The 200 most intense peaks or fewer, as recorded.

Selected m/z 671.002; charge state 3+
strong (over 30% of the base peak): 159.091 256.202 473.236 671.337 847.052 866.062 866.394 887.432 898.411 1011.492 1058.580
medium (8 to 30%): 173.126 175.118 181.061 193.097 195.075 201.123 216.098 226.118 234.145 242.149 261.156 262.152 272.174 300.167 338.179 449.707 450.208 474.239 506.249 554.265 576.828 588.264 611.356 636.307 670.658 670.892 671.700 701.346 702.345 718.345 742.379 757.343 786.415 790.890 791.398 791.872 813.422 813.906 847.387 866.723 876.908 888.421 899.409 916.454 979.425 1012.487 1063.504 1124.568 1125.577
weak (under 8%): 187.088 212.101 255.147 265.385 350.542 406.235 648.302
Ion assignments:
159.091  immonium W
261.156  y2
449.707  b7^2+
450.208  b7^2+ isotope
473.236  y4
474.239  y4 isotope
506.249  b8^2+
588.264  y5
701.346  y6
702.345  y6 isotope
887.432  y7
898.411  b7
899.409  b7 isotope
1011.492  b8
1012.487  b8 isotope
1124.568  b9
1125.577  b9 isotope
Call: YPVH[+57.0215]QSELLWIDPDNK 45%; alternatively [+57.0215]-YPVHQSELLWIDPDNK 15%
Observed mass: 2009.984 Da

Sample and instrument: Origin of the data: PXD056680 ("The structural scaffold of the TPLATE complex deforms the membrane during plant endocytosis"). Sample origin: Arabidopsis thaliana. The protein sample was treated with trypsin for digestion.